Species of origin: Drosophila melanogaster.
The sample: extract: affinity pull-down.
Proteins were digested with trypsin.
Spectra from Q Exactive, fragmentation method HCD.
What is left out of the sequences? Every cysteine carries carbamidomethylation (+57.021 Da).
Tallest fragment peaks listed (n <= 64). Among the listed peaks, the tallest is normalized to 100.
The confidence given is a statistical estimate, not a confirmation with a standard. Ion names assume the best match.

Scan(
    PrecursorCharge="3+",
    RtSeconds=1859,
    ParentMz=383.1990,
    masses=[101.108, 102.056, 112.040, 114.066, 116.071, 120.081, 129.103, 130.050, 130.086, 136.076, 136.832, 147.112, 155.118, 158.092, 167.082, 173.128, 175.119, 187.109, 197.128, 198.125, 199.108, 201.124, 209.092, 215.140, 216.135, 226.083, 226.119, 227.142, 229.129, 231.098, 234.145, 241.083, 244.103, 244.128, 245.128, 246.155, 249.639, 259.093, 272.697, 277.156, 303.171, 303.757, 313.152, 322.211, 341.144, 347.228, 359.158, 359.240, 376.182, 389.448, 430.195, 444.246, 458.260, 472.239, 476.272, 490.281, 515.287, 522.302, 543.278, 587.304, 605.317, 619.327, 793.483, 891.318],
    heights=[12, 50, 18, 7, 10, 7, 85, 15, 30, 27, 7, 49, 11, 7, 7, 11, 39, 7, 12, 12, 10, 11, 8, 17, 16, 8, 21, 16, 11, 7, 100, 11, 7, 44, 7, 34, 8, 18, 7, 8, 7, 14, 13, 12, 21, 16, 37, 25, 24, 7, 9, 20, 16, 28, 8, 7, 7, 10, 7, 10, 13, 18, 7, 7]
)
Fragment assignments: 101.108 = a1 | 102.056 = Imm-E | 129.103 = y1-H2O | 130.086 = y1-NH3 | 147.112 = y1 | 216.135 = a2 | 226.119 = b2-H2O | 234.145 = y2 | 244.128 = b2 | 341.144 = b3-H2O | 347.228 = y3 | 359.158 = b3 | 444.246 = a4 | 458.260 = y4-H2O | 472.239 = b4 | 476.272 = y4 | 515.287 = a5 | 543.278 = b5 | 587.304 = y5-H2O | 605.317 = y5
Top hit: KDDIAEEISK
Confidence in the match: 99%
Other possibilities: none
PTMs: none
Chemical formula: C48H82N12O20
Precursor mass error: -1.4 ppm
Cleavages seen: 8 of 9
Protein: SD17909p (Cnx99A, Q86P47)
Measured neutral mass: 1146.575 Da
Residues whose order the peaks leave open: K1-D2